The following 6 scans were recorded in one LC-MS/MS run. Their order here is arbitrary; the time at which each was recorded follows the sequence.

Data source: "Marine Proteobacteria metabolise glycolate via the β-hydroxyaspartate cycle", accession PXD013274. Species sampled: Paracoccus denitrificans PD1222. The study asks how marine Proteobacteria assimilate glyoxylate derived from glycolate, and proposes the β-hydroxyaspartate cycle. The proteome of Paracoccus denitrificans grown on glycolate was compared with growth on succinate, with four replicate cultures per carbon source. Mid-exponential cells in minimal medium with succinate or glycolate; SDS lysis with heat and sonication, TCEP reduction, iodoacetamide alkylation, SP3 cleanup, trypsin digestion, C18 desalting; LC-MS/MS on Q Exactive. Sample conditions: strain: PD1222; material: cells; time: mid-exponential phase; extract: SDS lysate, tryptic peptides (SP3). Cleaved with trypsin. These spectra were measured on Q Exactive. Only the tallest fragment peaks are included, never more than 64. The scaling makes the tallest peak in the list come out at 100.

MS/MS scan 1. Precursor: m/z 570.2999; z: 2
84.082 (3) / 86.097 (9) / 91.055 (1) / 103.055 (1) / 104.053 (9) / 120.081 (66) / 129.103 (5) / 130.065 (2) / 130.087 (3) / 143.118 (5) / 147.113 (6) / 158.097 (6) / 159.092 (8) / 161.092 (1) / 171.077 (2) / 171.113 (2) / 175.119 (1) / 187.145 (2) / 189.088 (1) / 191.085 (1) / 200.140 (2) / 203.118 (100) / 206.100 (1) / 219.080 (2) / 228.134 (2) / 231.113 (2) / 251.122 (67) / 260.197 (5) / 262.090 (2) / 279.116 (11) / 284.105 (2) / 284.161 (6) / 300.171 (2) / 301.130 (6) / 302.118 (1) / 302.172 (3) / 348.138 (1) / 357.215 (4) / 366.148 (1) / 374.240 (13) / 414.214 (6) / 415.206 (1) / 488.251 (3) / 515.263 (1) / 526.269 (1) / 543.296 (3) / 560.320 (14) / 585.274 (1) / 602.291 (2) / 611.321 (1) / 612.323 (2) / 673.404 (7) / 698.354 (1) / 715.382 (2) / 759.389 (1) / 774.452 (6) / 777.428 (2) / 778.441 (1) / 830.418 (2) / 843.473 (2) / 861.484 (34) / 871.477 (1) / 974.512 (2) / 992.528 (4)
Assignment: FMSTLWNLK - 99%
Fragment ions:
imm K-17	84.082
imm L/I	86.097
imm M	104.053
imm F	120.081
y1-18	129.103
y1-17	130.087
y1	147.113
imm W	159.092
ST-28 internal	161.092
ST-18 internal	171.077
ST internal	189.088
MS-28 internal	191.085
NL-28 internal	200.140
MS internal	219.080
NL internal	228.134
a2	251.122
y2	260.197
b2	279.116
STL-18 internal	284.161
LW internal	300.171
WN internal	301.130
STL internal	302.172
b3-18	348.138
y3-17	357.215
b3	366.148
y3	374.240
LWN internal	414.214
y8-17(2+)	488.251
TLWN internal	515.263
y4-17	543.296
y4	560.320
y5	673.404
y6	774.452
y7-18	843.473
y7	861.484
y8-18	974.512
y8	992.528
Elution time: 87.2 minutes

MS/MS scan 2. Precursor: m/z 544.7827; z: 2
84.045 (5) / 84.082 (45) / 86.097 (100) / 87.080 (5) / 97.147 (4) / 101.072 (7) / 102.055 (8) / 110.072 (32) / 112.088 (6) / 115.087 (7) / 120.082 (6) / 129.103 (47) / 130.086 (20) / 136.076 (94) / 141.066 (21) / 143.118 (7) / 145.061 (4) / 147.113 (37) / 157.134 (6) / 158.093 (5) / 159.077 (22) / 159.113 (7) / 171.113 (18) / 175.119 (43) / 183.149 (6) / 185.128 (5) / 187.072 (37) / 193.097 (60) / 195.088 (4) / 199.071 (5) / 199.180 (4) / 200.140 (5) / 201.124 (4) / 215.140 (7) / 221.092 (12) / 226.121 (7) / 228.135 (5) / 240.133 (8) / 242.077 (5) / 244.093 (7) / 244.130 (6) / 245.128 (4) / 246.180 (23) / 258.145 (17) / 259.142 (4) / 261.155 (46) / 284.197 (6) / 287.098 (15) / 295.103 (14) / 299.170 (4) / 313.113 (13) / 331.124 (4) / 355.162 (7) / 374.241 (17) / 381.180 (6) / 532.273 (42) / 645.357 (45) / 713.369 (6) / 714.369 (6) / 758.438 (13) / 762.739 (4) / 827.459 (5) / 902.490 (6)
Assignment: ADGSLIGNDVK - 99%
Fragment ions:
imm K-17	84.082
imm L/I	86.097
y1-18	129.103
y1-17	130.086
y1	147.113
a2	159.077
b2	187.072
GSL-18 internal	240.133
b3	244.093
y2	246.180
GSL internal	258.145
LIG internal	284.197
GND internal	287.098
b4-18	313.113
b4	331.124
y5	532.273
y6	645.357
y7	758.438
y8-18	827.459
y9	902.490
Elution time: 31.0 minutes

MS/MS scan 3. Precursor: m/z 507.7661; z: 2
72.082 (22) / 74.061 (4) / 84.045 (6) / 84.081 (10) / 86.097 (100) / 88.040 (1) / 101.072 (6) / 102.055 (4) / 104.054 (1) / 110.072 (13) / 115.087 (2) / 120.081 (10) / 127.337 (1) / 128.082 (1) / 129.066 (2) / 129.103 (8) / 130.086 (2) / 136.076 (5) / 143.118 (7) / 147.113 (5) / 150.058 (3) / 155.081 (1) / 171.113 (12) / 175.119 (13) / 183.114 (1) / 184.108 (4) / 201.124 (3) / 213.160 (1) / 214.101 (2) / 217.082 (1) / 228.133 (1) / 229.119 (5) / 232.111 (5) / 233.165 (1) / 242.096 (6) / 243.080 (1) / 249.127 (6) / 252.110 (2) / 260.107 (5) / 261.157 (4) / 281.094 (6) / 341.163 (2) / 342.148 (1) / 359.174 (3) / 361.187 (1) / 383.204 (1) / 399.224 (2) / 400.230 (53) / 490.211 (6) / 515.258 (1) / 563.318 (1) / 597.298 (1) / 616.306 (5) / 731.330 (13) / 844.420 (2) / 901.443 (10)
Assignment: LGLDTDPGAR - 99%
Fragment ions:
imm T	74.061
imm L/I	86.097
imm D	88.040
GA-28 internal	101.072
GA internal	129.066
a2	143.118
PG internal	155.081
b2	171.113
y1	175.119
LD-28 internal	201.124
DT internal	217.082
LD internal	229.119
y5-18(2+)	249.127
y4-17	383.204
b4	399.224
y4	400.230
y5	515.258
y6	616.306
y7	731.330
y8	844.420
y9	901.443
Elution time: 32.5 minutes

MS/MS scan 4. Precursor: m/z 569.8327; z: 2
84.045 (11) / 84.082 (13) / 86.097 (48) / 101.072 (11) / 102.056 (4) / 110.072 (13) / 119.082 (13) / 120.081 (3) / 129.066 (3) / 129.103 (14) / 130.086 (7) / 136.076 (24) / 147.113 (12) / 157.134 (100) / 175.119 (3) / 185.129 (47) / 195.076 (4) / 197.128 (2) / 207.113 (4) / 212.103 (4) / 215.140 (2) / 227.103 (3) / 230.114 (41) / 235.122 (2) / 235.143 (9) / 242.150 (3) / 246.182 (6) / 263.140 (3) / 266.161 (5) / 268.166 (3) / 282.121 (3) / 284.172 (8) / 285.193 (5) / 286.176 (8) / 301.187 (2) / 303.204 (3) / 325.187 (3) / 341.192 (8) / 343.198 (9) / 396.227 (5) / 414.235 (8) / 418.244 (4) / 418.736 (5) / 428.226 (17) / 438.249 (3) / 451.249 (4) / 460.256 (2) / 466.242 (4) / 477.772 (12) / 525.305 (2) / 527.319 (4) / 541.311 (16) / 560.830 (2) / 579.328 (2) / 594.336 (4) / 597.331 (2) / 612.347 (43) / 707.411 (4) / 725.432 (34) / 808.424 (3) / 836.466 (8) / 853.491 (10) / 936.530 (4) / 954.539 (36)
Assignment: AITQLALSGHK - 99%
Fragment ions:
imm Q-17	84.045
imm K-17	84.082
imm L/I	86.097
imm Q	101.072
imm H	110.072
y1-18	129.103
y1-17	130.086
y1	147.113
a2	157.134
b2	185.129
IT-18 internal	197.128
TQ-18 internal	212.103
IT internal	215.140
TQ internal	230.114
QL internal	242.150
y2-18	266.161
b3-18	268.166
SGH internal	282.121
y2	284.172
b3	286.176
ITQ-18 internal	325.187
y3	341.192
ITQ internal	343.198
b4-18	396.227
b4	414.235
y8-18(2+)	418.244
y8-17(2+)	418.736
y4	428.226
y9(2+)	477.772
y10-18(2+)	525.305
b5	527.319
y5	541.311
p-18(2+)	560.830
y6-18	594.336
y6	612.347
y7	725.432
y8-17	836.466
y8	853.491
y9-18	936.530
y9	954.539
Elution time: 34.4 minutes

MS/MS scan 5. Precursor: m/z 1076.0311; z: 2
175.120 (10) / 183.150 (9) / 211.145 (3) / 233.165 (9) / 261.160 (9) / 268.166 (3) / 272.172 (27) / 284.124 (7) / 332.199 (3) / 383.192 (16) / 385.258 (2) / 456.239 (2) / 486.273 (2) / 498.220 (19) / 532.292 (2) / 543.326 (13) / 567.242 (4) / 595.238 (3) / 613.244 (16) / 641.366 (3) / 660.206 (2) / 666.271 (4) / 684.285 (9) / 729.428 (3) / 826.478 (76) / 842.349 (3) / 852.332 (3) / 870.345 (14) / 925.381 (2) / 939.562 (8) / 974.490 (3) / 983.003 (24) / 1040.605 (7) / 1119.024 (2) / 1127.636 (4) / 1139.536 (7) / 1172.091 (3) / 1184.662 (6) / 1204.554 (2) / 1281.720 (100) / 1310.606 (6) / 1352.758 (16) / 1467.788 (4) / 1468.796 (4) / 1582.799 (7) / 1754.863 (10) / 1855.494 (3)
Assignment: GEPLGDDDAPGSTIPSVSAIPR - 99%
Fragment ions:
y1	175.120
PL-28 internal	183.150
PL internal	211.145
PLG internal	268.166
y2	272.172
b3	284.124
PLGD internal	383.192
y3	385.258
PLGDD internal	498.220
y5	543.326
PLGDDD internal	613.244
y13(2+)	641.366
b7-18	666.271
b7	684.285
y7	729.428
y8	826.478
a9	842.349
b9-18	852.332
b9	870.345
y9	939.562
y20-17(2+)	974.490
y20(2+)	983.003
y10	1040.605
y11	1127.636
y12	1184.662
y13	1281.720
y14	1352.758
y15	1467.788
y15+i	1468.796
y16	1582.799
y18	1754.863
Elution time: 75.4 minutes

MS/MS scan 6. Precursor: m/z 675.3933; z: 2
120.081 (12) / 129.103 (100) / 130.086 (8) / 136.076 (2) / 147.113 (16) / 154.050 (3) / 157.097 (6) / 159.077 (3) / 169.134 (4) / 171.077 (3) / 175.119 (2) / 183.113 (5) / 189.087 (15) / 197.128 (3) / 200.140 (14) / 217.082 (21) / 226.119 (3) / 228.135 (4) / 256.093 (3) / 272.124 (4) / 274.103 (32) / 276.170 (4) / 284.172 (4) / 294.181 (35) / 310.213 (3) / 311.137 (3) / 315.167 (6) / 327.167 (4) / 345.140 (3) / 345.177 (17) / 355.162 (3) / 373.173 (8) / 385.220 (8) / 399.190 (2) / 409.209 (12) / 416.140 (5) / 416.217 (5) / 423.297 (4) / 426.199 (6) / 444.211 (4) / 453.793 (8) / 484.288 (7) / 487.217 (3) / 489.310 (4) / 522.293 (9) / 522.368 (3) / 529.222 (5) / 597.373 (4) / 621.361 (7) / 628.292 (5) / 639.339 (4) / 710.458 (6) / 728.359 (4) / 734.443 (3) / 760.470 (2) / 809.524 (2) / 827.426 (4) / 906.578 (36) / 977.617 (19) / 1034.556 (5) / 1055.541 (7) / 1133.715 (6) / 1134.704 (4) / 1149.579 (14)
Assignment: SEGVAPVLIVTHK - 99%
Fragment ions:
y1-18	129.103
y1-17	130.086
y1	147.113
a2	189.087
b2	217.082
GVA internal	228.135
b3-18	256.093
b3	274.103
y2	284.172
PVL internal	310.213
a4	345.177
b4-18	355.162
b4	373.173
y3	385.220
a5	416.217
PVLI internal	423.297
b5-18	426.199
b5	444.211
y8(2+)	453.793
y4	484.288
y9(2+)	489.310
PVLIV internal	522.368
y5	597.373
y6	710.458
y7	809.524
y8	906.578
y9	977.617
y11	1133.715
Likely also present: AKDGDQIVIDFK, 2+, precursor 674.86. Ions: b2 200.140, y2 294.181, b3 315.167, y3 409.209, b5 487.217, y4 522.293, y5 621.361, b7 728.359, y6 734.443, b8 827.426, y9 1034.556, b10 1055.541, y10 1149.579
Elution time: 53.6 minutes